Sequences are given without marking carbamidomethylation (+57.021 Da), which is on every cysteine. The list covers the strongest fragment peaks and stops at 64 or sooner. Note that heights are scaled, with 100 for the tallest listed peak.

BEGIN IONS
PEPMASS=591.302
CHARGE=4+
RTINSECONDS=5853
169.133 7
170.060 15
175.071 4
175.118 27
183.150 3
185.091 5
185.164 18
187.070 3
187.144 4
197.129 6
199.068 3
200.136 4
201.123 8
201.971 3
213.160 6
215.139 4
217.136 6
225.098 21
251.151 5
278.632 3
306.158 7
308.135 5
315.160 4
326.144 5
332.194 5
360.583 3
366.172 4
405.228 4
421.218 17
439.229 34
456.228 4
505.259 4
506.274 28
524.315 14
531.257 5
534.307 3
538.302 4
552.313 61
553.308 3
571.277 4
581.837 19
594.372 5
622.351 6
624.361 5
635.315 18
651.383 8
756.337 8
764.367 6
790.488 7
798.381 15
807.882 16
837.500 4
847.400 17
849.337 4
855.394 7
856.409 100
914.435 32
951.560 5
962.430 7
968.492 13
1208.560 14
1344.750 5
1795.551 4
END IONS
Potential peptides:
1. HSTIIVPSYRPTPDYETVMR [0.99]
Modified residues: none; Chemical formula: C105H164N28O32S; Backbone bonds with an ion: 14 of 19; Measured neutral mass: 2361.179 Da; Order not shown by the fragments: H1-S2, Y9-R10, P11-D14
Ion assignments: 856.409 [y14^2]; 552.313 [b5]; 439.229 [b4]; 506.274 [y4]; 175.118 [y1]; 225.098 [b2]; 185.164 [int IV-CO]; 635.315 [y5]; 847.400 [y14-H2O^2]; 421.218 [b4-H2O]; 807.882 [y13^2]; 798.381 [y6]; 524.315 [a5]; 1208.560 [y10]; 651.383 [b6]; 201.123 [int TV]; 169.133 [int VP-CO]; 306.158 [y2]; 213.160 [int IV]; 197.129 [int VP]; 764.367 [y12^2]; 185.091 [int PS]; 326.144 [b3]; 308.135 [b3-H2O]; 215.139 [int TI]; 571.277 [y14^3]; 405.228 [y3]; 187.144 [int TI-CO]; 534.307 [b5-H2O]

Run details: Source species: Mus musculus. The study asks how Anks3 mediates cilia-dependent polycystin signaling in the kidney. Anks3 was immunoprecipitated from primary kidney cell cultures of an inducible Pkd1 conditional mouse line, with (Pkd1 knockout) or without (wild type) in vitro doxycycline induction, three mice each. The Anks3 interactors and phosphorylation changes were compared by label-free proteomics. The sample: strain: Pkd1 flox/flox; Pax8rtTA; TetOCre; material: primary kidney cell culture; extract: anti-Anks3 immunoprecipitate, 75 kDa gel band. Enzymatic digestion was performed using trypsin. Analysis was carried out on Q Exactive Plus.